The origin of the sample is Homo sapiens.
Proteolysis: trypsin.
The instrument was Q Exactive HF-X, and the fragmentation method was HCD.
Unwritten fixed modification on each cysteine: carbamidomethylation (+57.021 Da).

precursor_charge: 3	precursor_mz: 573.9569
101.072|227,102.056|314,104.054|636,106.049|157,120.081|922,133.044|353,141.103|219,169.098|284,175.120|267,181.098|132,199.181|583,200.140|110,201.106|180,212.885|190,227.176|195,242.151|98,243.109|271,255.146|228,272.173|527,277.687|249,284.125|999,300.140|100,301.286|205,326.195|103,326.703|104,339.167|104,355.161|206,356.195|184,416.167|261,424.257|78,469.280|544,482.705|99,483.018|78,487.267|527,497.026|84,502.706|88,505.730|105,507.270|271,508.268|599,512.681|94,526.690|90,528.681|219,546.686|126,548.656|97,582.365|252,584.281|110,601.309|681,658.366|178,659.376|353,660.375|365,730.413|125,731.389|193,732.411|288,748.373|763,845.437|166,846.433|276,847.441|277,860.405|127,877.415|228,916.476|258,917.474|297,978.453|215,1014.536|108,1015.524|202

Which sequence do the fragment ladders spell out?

A neutral mass of 1718.849 Da follows from the precursor at m/z 573.9569 with charge 3+.

y-ion ladder, read starting at the C-terminus, from H2O plus a proton (19.018):
y1 175.120: +156.102 = R
y2 272.173: +97.053 = P
y4 487.267: +215.094 = a gap that could be N + T, or Q + S
y5 601.309: +114.042 = N
y6 748.373: +147.064 = F
y7 877.415: +129.042 = E
y8 978.453: +101.038 = T
From the end of the y ladder to the whole peptide (MH+): 741.40 = a gap of unknown composition

b ladder, starting at 1.007 for a proton, read from the N-terminus:
b2 227.176: +226.169 = a gap consistent with L/I + L/I
b4 469.280: +242.104 = a gap that could be N + Q
b5 582.365: +113.085 = L/I

b 582.365 plus y 978.453 differs from the neutral mass plus two protons by 160.05 = C(+57.02)

The steps fix {226.169}{242.104}LCTEFN{215.094}PR, where a mass stands for residues that they leave open. Each L may be isoleucine.

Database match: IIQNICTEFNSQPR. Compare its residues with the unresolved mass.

- II: calculated 226.168, observed 226.169
- QN: calculated 242.102, observed 242.104
- SQ: calculated 215.091, observed 215.094
Whole peptide: calculated 1718.841 Da, measured 1718.849.

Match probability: 99%
Peak labels: Imm-Q 101.072, Imm-E 102.056, Imm-F 120.081, Imm-C(cam) 133.044, y1 175.120, a2 199.181, b2 227.176, y2-NH3 255.146, y2 272.173, int(IQN) 356.195, b4 469.280, y4 487.267, b5 582.365, y5-NH3 584.281, y5 601.309, y6 748.373, y7-NH3 860.405, y7 877.415, y8 978.453